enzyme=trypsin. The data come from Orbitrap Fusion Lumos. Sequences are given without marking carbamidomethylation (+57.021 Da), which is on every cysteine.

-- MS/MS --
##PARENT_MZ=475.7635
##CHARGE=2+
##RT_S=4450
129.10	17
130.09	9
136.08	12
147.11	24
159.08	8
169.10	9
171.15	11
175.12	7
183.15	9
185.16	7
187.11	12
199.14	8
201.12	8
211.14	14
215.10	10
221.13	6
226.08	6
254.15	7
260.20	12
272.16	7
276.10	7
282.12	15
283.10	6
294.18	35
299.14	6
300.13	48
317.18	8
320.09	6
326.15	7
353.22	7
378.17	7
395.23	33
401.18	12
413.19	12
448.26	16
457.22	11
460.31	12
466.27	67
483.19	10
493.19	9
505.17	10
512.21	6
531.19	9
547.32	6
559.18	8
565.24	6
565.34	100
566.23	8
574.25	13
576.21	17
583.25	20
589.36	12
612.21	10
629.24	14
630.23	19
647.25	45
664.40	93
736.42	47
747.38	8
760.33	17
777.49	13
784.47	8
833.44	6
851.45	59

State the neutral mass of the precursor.
With 1.00728 as the proton mass, (m/z − 1.00728) × 2 = 949.512 Da.

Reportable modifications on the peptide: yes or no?
No, none to report.

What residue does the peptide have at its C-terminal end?
K = lysine.

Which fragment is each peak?
129.10 y1-H2O, 130.09 y1-NH3, 147.11 y1, 187.11 a2, 215.10 b2, 260.20 y2, 460.31 y4, 574.25 b5-H2O, 589.36 y5, 736.42 y6, 833.44 y7-H2O, 851.45 y7

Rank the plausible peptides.
1. VDFETVLK (99%)